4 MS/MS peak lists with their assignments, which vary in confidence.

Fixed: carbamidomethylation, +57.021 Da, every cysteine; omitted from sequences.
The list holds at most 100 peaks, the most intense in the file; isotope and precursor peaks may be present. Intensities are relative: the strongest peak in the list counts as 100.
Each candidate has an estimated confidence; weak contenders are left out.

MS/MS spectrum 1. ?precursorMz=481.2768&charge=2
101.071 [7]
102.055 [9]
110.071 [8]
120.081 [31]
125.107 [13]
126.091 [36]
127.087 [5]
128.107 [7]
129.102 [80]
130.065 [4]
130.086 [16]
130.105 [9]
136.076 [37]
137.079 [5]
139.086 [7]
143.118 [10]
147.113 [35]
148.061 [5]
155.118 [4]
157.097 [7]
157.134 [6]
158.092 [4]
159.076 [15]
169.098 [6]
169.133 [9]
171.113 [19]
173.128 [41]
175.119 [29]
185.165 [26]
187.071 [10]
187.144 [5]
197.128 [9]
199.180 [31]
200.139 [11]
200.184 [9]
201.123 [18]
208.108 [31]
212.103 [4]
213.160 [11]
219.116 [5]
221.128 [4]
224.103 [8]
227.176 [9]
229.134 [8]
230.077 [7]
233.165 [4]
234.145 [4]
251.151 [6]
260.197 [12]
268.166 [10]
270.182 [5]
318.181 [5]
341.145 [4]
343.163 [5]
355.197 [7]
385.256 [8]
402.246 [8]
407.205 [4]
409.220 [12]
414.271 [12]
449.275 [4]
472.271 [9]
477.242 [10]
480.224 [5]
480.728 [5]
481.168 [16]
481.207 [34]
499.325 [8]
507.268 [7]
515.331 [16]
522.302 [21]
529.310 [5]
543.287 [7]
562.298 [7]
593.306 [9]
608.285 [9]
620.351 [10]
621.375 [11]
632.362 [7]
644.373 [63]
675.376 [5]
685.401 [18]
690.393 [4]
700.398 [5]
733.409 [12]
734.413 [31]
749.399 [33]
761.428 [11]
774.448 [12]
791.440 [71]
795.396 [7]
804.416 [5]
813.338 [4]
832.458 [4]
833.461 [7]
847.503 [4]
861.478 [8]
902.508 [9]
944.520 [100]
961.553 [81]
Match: K[Acetyl]FELVQR, probability 60% / [Acetyl]-KFELVQR, probability 30%
These differ only in where the modification sits.
Fragment annotation, assuming the first: 175.119: y1, 402.246: y3, 515.331: y4, 644.373: y5, 791.440: y6, 318.181: b2, 158.092: y1-NH3, 543.287: b4-NH3, 143.118: a1, 472.271: parent-H2O 2+, 961.553: parent, 101.071: Q immonium, 102.055: E immonium, 120.081: F immonium, 126.091: K(ac)-NH3 immonium

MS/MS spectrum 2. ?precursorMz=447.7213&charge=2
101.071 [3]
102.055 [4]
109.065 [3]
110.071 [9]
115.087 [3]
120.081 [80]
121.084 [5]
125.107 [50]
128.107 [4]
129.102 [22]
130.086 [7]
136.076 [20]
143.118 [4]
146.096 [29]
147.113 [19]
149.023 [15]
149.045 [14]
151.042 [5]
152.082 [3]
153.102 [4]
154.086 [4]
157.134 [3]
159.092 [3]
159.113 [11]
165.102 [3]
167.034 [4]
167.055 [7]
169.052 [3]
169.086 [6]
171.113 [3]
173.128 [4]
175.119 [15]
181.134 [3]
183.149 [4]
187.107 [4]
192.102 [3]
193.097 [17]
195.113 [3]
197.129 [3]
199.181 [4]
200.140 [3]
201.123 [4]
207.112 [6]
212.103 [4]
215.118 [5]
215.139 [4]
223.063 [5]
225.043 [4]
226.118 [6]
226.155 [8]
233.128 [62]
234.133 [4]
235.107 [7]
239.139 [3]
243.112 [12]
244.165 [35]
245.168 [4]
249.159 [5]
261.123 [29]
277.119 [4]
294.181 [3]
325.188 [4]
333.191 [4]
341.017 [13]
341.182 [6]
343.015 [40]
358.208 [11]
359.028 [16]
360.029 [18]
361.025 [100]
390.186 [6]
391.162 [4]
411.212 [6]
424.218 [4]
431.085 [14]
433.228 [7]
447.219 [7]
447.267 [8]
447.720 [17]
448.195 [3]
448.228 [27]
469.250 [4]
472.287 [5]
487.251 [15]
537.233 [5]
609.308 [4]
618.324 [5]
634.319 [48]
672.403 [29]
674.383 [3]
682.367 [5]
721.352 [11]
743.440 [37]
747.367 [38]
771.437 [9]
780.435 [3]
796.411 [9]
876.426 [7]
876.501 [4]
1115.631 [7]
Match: [Delta:H(2)C(2)]-FSFENPK, probability 60%
Fragment annotation: 147.113: y1, 244.165: y2, 358.208: y3, 487.251: y4, 634.319: y5, 721.352: y6, 261.123: b2, 537.233: b4, 129.102: y1-H2O, 130.086: y1-NH3, 226.155: y2-H2O, 341.182: y3-NH3, 243.112: b2-H2O, 146.096: a1, 233.128: a2, 447.720: parent 2+, 391.162: internal FEN, 102.055: E immonium, 120.081: F immonium, 121.084: F immonium isotope, 234.133: a2 isotope, 245.168: y2 isotope

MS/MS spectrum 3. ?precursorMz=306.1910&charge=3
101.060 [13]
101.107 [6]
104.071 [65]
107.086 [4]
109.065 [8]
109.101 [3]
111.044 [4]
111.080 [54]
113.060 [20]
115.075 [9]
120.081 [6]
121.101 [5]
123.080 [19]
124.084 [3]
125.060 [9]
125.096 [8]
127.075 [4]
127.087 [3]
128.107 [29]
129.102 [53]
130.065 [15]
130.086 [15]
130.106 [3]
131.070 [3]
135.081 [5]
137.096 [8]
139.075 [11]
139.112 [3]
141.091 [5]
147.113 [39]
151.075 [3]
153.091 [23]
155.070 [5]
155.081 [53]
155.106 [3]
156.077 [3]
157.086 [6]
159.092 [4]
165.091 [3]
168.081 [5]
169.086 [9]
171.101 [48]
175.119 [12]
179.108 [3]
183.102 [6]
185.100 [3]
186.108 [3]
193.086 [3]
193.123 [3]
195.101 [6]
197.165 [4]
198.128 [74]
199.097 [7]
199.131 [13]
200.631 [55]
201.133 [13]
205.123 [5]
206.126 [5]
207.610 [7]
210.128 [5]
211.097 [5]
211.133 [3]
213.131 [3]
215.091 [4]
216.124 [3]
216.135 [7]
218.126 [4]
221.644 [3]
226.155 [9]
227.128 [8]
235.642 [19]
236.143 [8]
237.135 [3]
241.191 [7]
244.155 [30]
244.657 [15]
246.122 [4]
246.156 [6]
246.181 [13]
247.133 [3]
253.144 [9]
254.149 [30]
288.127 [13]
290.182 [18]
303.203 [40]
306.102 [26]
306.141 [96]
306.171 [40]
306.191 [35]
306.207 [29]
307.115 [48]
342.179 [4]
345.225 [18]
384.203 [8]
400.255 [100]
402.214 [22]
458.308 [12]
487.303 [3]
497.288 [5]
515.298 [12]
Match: KSWLPGVK as its M+2 isotope, probability 45% / KSWIPGVK as its M+2 isotope, probability 45%
The I/L forms fit the peaks equally well.
Fragment annotation, assuming the first: 147.113: y1, 246.181: y2, 303.203: y3, 400.255: y4, 200.631: y4 2+, 216.135: b2, 402.214: b3, 515.298: b4, 129.102: y1-H2O, 130.086: y1-NH3, 384.203: b3-H2O, 497.288: b4-H2O, 101.107: a1, 487.303: a4, 254.149: internal PGV, 159.092: W immonium, 130.106: y1-H2O isotope, 201.133: y4 2+ isotope

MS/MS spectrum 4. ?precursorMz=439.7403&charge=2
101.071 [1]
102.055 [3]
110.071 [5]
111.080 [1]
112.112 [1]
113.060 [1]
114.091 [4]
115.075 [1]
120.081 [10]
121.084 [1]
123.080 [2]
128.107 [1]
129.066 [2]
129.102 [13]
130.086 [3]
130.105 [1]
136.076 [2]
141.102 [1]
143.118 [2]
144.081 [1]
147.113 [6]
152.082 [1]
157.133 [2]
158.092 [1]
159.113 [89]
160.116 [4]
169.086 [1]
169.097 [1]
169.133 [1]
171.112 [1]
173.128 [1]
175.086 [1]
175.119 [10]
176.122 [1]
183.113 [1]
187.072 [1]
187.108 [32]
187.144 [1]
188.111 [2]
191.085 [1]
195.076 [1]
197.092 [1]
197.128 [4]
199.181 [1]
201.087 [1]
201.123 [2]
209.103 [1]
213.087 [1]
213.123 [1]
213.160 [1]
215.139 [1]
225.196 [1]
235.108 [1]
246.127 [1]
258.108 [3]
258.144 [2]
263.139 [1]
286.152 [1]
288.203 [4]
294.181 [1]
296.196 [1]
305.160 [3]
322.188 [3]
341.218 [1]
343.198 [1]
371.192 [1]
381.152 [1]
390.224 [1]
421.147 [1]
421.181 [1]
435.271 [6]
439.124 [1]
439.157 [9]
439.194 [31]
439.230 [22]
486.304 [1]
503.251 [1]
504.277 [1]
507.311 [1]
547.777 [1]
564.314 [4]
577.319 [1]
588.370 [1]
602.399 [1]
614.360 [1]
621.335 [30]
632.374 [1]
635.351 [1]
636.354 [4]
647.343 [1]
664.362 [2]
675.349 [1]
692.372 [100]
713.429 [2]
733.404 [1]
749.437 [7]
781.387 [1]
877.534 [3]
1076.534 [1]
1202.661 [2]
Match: EAIELFR as its M+1 isotope, probability 80%
Fragment annotation: 175.119: y1, 322.188: y2, 435.271: y3, 564.314: y4, 201.087: b2, 158.092: y1-NH3, 305.160: y2-NH3, 102.055: a1, 120.081: F immonium, 121.084: F immonium isotope, 176.122: y1 isotope

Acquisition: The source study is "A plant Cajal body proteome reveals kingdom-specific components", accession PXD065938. Species of origin: Nicotiana benthamiana. Peptides were produced with trypsin as the protease. The software merged each recognised isotope cluster into one peak at charge 1.